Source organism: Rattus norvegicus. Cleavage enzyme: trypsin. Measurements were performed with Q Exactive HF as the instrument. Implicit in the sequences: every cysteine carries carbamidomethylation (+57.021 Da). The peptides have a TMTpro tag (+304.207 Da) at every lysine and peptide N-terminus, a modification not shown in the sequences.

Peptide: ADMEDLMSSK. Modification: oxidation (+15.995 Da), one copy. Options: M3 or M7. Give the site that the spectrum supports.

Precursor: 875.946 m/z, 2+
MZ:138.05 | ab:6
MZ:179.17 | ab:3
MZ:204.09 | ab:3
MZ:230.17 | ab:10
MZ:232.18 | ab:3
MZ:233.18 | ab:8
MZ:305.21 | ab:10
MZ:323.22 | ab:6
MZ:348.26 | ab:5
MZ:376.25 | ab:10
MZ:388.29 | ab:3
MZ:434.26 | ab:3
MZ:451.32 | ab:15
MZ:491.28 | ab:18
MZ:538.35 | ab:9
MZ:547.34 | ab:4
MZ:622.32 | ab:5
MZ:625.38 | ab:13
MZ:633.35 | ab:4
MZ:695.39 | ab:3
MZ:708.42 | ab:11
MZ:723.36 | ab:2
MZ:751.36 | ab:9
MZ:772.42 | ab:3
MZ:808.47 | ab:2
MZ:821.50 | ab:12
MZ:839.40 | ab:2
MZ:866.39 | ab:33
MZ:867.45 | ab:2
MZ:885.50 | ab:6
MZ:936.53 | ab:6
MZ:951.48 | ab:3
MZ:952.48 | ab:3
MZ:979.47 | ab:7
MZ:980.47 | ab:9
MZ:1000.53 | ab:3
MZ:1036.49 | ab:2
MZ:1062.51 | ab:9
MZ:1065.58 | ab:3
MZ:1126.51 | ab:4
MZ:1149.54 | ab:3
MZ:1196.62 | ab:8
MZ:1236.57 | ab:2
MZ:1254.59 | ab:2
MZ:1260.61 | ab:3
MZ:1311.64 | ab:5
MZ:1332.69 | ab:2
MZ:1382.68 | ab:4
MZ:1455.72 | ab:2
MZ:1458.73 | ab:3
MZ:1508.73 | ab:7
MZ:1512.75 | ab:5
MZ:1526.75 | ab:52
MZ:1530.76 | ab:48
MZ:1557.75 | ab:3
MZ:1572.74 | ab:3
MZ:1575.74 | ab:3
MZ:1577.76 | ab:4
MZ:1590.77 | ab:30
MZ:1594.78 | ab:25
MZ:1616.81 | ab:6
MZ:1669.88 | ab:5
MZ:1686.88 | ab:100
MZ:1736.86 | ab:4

There is a fit between b4 at 751.36, b5 at 866.39 and b6 at 979.47 and M7, and none between b4 at 751.36, b5 at 866.39 and b6 at 979.47 and M3. The answer is M7, corresponding to ADMEDLM[Oxidation]SSK.

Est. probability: 0.99
Identified fragments:
305.21 → tag ion
348.26 → a1
376.25 → b1
451.32 → y1
491.28 → b2
538.35 → y2
622.32 → b3
625.38 → y3
708.42 → y4-CH4SO
723.36 → a4
751.36 → b4
772.42 → y4
821.50 → y5-CH4SO
866.39 → b5
885.50 → y5
936.53 → y6-CH4SO
951.48 → a6
952.48 → a6 M+1
979.47 → b6
1000.53 → y6
1062.51 → b7-CH4SO
1065.58 → y7-CH4SO
1126.51 → b7
1149.54 → b8-CH4SO
1196.62 → y8-CH4SO
1236.57 → b9-CH4SO
1260.61 → y8
1311.64 → y9-CH4SO